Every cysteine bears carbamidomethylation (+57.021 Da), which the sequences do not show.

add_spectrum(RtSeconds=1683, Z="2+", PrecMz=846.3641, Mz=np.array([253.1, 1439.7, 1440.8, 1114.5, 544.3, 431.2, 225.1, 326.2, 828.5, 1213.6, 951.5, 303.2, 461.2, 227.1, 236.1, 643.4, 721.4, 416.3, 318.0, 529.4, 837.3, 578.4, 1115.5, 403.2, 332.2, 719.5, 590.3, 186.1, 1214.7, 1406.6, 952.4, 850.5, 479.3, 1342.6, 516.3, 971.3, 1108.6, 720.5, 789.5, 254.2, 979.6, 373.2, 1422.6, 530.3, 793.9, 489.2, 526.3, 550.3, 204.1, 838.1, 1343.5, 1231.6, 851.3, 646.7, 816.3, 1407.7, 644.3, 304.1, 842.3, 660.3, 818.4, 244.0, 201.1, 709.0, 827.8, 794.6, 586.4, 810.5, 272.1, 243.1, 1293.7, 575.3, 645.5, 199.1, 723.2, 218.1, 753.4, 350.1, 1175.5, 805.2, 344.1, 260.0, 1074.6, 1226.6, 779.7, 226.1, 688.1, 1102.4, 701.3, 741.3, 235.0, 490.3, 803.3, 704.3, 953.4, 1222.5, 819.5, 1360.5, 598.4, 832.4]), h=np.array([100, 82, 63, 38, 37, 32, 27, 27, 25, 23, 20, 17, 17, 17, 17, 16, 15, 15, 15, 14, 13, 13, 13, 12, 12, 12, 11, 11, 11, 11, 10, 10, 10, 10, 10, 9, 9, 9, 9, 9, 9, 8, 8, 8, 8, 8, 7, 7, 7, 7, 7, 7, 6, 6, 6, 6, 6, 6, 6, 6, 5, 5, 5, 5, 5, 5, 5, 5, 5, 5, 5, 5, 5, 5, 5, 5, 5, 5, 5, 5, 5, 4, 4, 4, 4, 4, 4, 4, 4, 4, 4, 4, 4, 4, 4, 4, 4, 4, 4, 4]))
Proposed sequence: DHPEVYTEMEENAK (99%)
Mods: none | Formula: C71H106N18O28S | Theoretical neutral mass: 1690.7145 Da | Precursor mass error: -0.5 ppm | Share of listed intensity explained: 51% | Bonds covered: 11 of 13 | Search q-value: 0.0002 | Order taken from the database: D1-H2, A13-K14
Identified fragments:
y2-NH3	201.1
y2	218.1
a2	225.1
b2-NH3	236.1
b2	253.1
b3-H2O or y3	332.2
b3	350.1
b4-H2O or y4	461.2
b4	479.3
a5	550.3
b5	578.4
y5	590.3
y6-NH3	704.3
y6	721.4
b6	741.3
y7-H2O	832.4
p-H2O²⁺	837.3
b7	842.3
y7	850.5
y8	951.5
y8 M+1	952.4
b8	971.3
b9	1102.4
y9	1114.5
y9 M+1	1115.5
y10	1213.6
y10 M+1	1214.7
b10	1231.6
y11 or b11-H2O	1342.6
b11	1360.5
y12-NH3	1422.6
y12	1439.7
y12 M+1	1440.8

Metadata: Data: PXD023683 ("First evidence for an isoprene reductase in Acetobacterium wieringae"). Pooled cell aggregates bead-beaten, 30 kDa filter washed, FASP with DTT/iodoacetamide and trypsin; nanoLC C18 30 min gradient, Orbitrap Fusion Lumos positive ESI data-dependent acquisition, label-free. The sample: organism: enrichment culture (Acetobacterium wieringae and Comamonas sp.); material: cells; medium: H2/bicarbonate minimal medium; treatment: isoprene; time: 10 days. enzyme=trypsin. The instrument in this experiment was Orbitrap Fusion Lumos; ions were fragmented by HCD. Fragments were measured at unit resolution, so match them within 0.5 m/z.